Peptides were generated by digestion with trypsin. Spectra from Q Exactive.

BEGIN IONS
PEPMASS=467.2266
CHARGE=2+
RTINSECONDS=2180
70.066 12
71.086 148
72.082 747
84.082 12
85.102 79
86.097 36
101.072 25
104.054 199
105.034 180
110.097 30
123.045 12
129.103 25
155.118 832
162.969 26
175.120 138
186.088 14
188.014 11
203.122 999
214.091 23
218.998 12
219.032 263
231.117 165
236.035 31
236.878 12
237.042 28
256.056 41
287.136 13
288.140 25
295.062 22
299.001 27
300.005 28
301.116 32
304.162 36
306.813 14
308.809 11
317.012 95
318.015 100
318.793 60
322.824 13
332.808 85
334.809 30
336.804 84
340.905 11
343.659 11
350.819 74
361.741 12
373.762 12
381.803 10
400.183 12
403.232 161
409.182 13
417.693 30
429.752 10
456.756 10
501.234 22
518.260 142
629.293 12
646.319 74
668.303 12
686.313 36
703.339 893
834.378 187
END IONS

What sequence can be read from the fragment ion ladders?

Precursor record: m/z 467.2266 | charge 2+ | neutral mass 932.439 Da.

y series from the C-terminal end, starting value H2O + H+ (19.018):
y1 175.120: +156.102 = R
y2 304.162: +129.042 = E
y3 403.232: +99.070 = V
y4 518.260: +115.028 = D
y5 646.319: +128.059 = Q
y6 703.339: +57.020 = G
y7 834.378: +131.039 = M
MH+ exceeds the last y ion by 99.07, corresponding to V

b series, reading in from the N-terminus, initial value a proton (1.007):
b2 231.117: +230.110 = maybe E + T, or M + V; order not shown
b3 288.140: +57.023 = G

The spectrum matches VMGQDVER, whose calculated mass is 932.439 Da.

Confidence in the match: firm, 99%
Peak annotations: 203.122 a2, 703.339 y6, 72.082 immonium V, 104.054 immonium M, 834.378 y7, 231.117 b2, 403.232 y3, 518.260 y4, 175.120 y1, 646.319 y5, 304.162 y2, 686.313 y6-NH3, 301.116 internal-GQD, 417.693 y7^2, 288.140 b3, 101.072 immonium Q, 501.234 y4-NH3, 186.088 internal-GQ, 409.182 y7-NH3^2, 287.136 y2-NH3, 629.293 y5-NH3, 400.183 internal-GQDV, 343.659 y6-NH3^2